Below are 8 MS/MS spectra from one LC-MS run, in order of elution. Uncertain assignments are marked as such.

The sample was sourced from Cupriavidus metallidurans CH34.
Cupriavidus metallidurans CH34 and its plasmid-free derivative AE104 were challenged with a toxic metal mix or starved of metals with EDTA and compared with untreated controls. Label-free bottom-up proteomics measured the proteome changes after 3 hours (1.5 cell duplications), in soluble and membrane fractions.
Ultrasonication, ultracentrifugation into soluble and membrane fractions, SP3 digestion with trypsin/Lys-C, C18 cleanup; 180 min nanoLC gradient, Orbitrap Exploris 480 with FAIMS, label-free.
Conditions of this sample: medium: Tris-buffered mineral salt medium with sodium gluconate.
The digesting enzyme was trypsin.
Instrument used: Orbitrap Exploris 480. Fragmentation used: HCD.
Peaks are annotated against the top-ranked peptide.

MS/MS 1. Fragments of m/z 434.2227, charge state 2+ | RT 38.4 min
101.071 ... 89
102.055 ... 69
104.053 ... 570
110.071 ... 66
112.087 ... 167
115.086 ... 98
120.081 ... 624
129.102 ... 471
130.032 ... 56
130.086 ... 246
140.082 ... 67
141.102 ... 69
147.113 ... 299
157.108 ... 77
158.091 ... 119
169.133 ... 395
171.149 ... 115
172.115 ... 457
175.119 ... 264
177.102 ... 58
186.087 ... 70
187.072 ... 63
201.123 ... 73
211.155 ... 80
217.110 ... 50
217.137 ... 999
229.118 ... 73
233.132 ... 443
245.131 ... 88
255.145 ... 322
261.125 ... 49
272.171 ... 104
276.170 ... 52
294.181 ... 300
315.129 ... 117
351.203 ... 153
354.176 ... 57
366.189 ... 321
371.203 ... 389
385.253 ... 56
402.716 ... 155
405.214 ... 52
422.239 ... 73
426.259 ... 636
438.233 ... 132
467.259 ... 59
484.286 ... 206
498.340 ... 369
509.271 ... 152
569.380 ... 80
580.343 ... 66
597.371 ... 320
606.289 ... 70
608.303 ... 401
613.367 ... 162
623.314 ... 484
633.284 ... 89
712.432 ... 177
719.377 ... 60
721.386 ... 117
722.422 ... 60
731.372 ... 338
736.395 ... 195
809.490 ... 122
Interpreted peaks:
y1	147.113
y2	294.181
y3	351.203
y4	438.233
y5	509.271
y6	623.314
y7	736.395
b2	245.131
y1-H2O	129.102
y1-NH3	130.086
y2-H2O	276.170
y6-NH3	606.289
y7-NH3	719.377
a2	217.137
M immonium	104.053
F immonium	120.081
Sequence: MINASGFK (99%)
Error: -1.4 ppm
Share of listed intensity explained: 38%
Backbone bonds with an ion: 7 of 7
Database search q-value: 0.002
Probably mixed in: RVDILPR [z=2] - y1 175.119, y2 272.171, b3 371.203, y3 385.253, b4 484.286, y4 498.340, b5 597.371, y5 613.367, y6 712.432

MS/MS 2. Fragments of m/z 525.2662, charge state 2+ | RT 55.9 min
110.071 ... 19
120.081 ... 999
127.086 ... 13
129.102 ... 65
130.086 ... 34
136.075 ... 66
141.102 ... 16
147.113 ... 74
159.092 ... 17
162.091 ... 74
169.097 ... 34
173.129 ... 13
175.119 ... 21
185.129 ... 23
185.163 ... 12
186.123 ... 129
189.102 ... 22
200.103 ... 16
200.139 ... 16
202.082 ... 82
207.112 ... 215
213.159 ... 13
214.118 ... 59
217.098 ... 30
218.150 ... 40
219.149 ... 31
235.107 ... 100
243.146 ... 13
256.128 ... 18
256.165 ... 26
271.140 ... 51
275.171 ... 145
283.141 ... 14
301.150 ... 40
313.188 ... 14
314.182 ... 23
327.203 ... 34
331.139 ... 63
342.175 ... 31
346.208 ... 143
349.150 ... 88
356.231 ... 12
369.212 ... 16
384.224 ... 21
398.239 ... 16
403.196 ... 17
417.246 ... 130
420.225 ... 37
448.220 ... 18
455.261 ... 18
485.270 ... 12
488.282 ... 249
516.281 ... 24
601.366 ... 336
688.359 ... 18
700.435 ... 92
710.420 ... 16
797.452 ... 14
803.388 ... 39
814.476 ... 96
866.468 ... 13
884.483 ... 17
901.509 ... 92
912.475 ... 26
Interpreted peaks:
y1	175.119
y6	688.359
y7	803.388
a2	219.149
F immonium	120.081
Sequence: VFDALEAER (30%)
Probably mixed in: FSNVLAAAGAK [z=2] - y1 147.113, y2 218.150, b2 235.107, y3 275.171, y4 346.208, b3 349.150, y5 417.246, b4 448.220, y6 488.282, y7 601.366, y8 700.435, y9 814.476, y10 901.509

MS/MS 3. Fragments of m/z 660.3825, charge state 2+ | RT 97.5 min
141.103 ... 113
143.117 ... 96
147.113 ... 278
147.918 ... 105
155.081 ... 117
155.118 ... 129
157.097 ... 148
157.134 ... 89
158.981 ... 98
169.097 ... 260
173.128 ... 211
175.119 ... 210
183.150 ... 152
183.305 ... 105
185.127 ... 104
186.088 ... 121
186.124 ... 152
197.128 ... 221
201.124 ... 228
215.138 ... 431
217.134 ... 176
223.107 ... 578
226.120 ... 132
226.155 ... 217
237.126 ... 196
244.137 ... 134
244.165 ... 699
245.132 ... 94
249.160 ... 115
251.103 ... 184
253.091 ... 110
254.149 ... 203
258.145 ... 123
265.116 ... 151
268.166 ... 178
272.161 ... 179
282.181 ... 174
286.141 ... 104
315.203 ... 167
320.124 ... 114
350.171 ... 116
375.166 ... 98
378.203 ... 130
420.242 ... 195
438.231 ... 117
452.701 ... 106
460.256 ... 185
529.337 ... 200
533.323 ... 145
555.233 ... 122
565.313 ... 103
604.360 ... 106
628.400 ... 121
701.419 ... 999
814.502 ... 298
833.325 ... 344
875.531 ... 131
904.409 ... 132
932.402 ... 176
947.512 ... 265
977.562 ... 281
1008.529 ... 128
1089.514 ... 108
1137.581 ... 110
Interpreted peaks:
y1	147.113
y4	420.242
y5	533.323
y6	604.360
y7	701.419
y8	814.502
y9	977.562
y3-H2O	315.203
int. GLT-H2O	254.149
int. GLT	272.161
int. LPA	282.181
int. LTY	378.203
Sequence: AGLTYLPAISSVK (98%)
Error: +0.6 ppm
Share of listed intensity explained: 26%
Backbone bonds with an ion: 7 of 12
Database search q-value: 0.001
Source protein: Type IV-pili assembly fimV-related transmembrane protein (Rmet_2470, Q1LKH9)
Protein positions: 83-95
Species: Cupriavidus metallidurans

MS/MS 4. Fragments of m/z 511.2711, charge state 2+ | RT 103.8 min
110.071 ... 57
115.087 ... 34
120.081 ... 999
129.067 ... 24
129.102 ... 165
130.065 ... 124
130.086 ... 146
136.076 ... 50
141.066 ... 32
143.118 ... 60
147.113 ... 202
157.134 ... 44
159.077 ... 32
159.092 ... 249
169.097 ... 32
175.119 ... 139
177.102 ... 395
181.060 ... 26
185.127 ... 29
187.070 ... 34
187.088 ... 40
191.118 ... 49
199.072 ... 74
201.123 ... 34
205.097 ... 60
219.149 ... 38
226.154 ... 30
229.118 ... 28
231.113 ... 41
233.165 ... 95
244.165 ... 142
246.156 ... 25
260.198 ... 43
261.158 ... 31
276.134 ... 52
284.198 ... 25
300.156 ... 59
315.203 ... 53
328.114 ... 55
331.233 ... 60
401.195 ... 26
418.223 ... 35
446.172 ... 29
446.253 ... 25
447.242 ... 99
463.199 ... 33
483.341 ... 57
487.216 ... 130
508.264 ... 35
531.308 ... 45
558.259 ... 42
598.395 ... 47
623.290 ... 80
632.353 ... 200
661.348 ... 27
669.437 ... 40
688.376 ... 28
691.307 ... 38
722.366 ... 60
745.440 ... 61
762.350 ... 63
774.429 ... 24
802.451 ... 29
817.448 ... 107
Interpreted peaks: -
Sequence: no reliable match

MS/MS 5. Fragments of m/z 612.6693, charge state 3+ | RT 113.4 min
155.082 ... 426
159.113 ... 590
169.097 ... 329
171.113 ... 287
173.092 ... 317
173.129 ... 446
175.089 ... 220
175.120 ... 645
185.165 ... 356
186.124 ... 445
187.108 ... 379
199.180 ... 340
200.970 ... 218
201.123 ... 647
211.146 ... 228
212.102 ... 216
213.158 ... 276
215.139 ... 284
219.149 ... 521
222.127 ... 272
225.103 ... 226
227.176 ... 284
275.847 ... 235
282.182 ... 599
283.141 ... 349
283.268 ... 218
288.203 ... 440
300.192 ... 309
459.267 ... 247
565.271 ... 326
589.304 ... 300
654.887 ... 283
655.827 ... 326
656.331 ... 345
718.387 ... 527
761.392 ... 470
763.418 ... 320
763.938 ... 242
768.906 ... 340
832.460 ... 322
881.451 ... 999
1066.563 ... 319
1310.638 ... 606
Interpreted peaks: -
Sequence: no peptide assigned

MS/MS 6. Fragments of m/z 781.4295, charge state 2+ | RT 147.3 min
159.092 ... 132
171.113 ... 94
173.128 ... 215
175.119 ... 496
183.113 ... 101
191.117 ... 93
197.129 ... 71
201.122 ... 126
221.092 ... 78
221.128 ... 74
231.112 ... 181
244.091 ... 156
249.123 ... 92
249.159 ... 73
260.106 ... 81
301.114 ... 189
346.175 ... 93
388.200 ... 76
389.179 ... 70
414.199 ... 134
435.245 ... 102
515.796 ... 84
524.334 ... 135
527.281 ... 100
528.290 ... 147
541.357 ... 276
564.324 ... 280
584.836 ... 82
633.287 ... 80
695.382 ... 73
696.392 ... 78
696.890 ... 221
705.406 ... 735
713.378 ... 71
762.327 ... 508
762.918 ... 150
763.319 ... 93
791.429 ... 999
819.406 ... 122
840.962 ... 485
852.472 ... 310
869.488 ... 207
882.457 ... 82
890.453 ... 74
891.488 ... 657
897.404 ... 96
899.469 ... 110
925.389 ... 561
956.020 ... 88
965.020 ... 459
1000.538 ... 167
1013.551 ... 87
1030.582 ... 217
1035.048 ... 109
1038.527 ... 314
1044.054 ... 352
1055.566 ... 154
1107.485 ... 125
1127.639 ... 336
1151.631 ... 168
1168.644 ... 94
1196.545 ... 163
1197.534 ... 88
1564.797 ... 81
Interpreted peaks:
y1	175.119
y9	1030.582
y9++	515.796
y10	1127.639
y10++	564.324
b2	221.092
y9-NH3	1013.551
W immonium	159.092
Sequence: YGLTPPGLGWVVFR (60%)
Probably mixed in: KMQMGGEYLSAFTVGDQLLWGAAEPLRR [z=4] - b3 388.200, y4 541.357, b6 633.287, b7 762.327, b8 925.389, b11 1196.545

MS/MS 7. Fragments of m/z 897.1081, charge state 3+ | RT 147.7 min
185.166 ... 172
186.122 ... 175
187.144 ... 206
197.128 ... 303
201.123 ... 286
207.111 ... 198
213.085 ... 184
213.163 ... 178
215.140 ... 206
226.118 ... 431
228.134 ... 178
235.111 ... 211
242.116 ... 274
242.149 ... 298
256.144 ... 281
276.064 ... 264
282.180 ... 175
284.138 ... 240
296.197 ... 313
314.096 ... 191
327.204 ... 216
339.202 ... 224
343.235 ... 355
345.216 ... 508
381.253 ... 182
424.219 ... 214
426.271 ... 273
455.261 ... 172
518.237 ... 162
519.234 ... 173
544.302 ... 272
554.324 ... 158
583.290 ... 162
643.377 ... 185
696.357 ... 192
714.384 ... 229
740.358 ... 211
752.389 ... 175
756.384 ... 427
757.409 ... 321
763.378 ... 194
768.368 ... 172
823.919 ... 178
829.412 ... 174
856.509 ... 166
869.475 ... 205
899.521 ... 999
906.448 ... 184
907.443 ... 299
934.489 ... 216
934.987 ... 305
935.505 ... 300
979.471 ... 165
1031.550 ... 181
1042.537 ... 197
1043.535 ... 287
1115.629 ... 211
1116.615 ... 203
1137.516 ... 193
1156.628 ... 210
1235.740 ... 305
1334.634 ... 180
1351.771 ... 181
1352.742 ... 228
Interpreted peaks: -
Sequence: no reliable match

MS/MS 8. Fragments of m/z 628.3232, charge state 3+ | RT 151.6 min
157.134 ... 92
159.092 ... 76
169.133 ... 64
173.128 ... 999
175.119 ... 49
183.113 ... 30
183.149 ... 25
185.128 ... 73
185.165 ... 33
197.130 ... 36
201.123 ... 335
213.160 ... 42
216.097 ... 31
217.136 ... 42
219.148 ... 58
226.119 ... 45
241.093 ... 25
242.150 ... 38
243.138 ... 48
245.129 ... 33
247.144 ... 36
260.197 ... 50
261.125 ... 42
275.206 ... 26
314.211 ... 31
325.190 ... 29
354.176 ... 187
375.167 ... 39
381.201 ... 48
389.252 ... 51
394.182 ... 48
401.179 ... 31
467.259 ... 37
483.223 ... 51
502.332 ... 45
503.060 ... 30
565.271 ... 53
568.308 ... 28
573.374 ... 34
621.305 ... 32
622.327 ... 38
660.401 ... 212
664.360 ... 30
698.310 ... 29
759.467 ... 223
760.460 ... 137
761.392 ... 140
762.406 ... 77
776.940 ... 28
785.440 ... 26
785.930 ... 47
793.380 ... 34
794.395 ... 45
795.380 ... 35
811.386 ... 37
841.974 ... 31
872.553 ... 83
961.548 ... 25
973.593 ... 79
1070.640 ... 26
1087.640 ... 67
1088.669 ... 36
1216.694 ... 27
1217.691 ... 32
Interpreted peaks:
y1	175.119
y4	565.271
y6	761.392
y6++	381.201
b2	201.123
b2-H2O	183.113
a2	173.128
Sequence: VTLMSAIAFGMPVQFDR (65%)